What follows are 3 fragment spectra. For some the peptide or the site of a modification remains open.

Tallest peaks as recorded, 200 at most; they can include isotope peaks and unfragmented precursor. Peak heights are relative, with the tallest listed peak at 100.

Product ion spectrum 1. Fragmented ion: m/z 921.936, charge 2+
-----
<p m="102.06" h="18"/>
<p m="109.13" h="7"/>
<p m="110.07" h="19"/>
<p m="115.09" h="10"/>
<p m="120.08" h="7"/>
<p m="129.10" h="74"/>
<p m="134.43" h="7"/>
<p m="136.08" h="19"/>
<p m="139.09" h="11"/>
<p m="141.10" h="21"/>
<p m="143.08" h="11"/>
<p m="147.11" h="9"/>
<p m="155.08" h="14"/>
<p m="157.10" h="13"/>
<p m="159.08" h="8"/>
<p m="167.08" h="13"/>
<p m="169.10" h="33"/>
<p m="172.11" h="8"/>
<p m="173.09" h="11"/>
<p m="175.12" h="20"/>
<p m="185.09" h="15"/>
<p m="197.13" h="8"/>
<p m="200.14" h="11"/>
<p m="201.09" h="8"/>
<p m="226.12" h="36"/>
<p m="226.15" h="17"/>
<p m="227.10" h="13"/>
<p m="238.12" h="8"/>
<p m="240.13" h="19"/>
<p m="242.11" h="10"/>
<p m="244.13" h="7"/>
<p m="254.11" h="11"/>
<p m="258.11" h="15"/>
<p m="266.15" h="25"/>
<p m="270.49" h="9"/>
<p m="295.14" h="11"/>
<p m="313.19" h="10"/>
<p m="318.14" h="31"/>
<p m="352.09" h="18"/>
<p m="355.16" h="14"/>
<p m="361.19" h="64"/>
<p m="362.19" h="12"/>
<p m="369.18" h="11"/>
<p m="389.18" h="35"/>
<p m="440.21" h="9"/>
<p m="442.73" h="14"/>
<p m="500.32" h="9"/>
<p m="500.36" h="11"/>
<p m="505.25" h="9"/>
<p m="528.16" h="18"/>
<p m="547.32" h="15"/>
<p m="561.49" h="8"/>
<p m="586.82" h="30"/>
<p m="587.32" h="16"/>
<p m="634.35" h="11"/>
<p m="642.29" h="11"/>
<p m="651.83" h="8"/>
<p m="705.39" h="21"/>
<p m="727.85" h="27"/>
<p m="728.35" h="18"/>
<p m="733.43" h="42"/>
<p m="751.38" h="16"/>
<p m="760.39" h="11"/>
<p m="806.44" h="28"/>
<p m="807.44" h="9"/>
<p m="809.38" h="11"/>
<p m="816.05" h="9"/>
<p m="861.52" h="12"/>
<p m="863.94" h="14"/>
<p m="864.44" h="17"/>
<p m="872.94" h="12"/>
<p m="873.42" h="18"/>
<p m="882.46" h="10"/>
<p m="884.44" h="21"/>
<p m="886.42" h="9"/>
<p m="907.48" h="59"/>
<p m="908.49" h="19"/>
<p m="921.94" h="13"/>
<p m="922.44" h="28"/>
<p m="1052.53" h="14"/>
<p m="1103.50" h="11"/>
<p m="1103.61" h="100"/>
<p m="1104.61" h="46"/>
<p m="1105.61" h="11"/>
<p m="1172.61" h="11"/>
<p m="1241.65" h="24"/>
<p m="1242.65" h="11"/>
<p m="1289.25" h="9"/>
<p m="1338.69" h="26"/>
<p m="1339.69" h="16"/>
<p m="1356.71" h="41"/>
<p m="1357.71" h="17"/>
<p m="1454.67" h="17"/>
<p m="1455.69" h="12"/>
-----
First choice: APGYPSS(ph)PVTTASGTTLR - secure, 98%
Calculated monoisotopic mass: 1841.8561 Da
Backbone bonds with an ion: 11 of 17
Species: Homo sapiens
Stretches of unproven order: P5-S7, P8-V9, G14-L17
Matched peaks: imm Y (136.08); a2+ (141.10); b2+ (169.10); y1+ (175.12); b3+ (226.12); PGY internal (318.14); PSS(ph) internal (352.09); a4+ (361.19); a4+ iso1 (362.19); b4+ (389.18); y5+ (547.32); y12-H3PO4++ (586.82); y12-H3PO4++ iso1 (587.32); y6+ (634.35); b7-H3PO4+ (642.29); y7+ (705.39); y14++ (727.85); y14++ iso1 (728.35); y15-H3PO4++ (760.39); y8+ (806.44); y8+ iso1 (807.44); y15++ (809.38); precursor-H3PO4++ (872.94); y17++ (886.42); y9+ (907.48); y9+ iso1 (908.49); precursor++ (921.94); precursor++ iso1 (922.44); y11+ (1103.61); y11+ iso1 (1104.61); y11+ iso2 (1105.61); y14-H3PO4+ (1356.71); y14-H3PO4+ iso1 (1357.71)

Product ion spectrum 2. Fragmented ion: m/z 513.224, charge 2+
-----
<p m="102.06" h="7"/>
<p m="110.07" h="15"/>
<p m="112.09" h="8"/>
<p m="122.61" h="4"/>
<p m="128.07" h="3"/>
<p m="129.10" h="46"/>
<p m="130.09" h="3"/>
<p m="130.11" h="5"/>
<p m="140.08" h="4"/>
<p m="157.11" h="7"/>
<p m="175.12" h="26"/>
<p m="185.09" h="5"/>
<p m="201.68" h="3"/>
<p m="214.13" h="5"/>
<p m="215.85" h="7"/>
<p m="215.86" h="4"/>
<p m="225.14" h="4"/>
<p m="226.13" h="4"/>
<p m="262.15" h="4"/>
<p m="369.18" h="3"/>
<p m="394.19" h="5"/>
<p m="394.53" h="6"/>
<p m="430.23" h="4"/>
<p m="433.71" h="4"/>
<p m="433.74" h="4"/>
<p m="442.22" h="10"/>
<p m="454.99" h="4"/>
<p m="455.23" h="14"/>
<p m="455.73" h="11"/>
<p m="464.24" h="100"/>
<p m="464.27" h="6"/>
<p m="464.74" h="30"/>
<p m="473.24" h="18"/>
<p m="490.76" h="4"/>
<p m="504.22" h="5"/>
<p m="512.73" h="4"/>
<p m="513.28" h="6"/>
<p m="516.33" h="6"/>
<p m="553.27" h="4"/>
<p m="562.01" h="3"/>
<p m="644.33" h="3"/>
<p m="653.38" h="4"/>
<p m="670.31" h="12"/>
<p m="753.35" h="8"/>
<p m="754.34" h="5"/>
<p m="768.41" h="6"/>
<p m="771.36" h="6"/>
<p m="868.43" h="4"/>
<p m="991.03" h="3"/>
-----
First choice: unknown

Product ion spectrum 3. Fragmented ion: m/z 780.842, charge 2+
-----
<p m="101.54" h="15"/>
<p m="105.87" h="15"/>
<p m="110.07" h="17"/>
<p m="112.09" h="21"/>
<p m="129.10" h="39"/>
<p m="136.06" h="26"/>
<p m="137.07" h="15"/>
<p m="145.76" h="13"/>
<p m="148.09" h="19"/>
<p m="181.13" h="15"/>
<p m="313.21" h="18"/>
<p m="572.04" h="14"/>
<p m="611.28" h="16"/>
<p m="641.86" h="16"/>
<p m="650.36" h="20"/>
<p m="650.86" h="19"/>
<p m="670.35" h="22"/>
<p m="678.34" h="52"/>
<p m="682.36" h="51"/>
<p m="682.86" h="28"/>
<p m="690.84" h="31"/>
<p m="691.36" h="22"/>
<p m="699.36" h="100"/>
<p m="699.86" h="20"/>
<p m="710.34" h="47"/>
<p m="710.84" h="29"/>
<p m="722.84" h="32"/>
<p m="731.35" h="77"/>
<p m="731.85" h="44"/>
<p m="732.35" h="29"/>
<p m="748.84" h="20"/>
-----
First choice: none found

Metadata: Sample species: Homo sapiens. The study examines the signalling pathways downstream of the mammalian 3' end processing factor CFIm. Human cell lines with siRNA knockdown or stable overexpression of CFIm25 (NUDT21) or CFIm68 (CPSF6) were profiled by multi-omics, including TMT-labelled proteome and phosphoproteome analysis. These runs are phosphopeptide-enriched TMT pools that each combine several conditions. Instrument | Q Exactive HF.